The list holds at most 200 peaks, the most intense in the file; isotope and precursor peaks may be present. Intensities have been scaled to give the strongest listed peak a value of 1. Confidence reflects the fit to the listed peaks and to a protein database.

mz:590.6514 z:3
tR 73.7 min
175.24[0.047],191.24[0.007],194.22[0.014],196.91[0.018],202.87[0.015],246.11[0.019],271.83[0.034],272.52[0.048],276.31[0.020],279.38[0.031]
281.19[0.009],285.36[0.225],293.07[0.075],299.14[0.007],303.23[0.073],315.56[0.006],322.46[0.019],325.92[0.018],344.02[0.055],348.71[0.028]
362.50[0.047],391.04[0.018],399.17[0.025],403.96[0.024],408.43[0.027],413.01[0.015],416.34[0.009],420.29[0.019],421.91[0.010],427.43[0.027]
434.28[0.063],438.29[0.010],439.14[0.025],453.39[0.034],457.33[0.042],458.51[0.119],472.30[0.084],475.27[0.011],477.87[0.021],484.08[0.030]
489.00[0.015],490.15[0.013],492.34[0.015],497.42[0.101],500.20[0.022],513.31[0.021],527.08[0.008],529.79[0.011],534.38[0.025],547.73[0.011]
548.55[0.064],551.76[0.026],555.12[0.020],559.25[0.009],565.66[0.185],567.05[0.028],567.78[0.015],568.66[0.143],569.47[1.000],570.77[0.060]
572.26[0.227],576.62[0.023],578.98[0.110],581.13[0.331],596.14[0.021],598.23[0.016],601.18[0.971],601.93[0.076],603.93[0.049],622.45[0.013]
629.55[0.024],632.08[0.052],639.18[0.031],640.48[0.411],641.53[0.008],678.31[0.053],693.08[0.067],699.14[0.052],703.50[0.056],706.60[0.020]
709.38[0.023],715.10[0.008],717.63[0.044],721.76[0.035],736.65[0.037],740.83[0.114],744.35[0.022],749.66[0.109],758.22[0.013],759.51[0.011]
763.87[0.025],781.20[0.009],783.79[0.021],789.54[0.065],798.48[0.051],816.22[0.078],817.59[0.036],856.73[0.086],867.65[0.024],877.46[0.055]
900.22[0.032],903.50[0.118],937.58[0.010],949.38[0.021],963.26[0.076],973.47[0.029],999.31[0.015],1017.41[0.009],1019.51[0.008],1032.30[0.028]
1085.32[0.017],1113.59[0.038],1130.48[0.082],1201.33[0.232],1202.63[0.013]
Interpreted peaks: 569.47 y5, 601.18 b13^2, 640.48 y6, 285.36 y5^2, 565.66 b12^2, 903.50 b10, 740.83 b16-H2O^2, 749.66 b16^2, 472.30 y4, 1130.48 b12, 703.50 b8, 534.38 y10^2, 867.65 y8, 477.87 y9^2, 641.53 y6 isotope
Call: SSASAAEVISNLAPSIPR
Estimated confidence: near certain
Runners-up: none found
Modifications: none | Explained intensity: 46% | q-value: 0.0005 | Cleavage: one end was not made by the enzyme | Residues the ladder does not order: S1-V8, N11-L12, S15-I16, P17-R18

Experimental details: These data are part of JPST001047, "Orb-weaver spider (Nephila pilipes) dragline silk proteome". Biological source: Nephila pilipes. The sample: material: dragline silk. Protease for the digest: trypsin. Measurements were performed with LTQ Orbitrap as the instrument. Fragment tolerance: 0.5 m/z.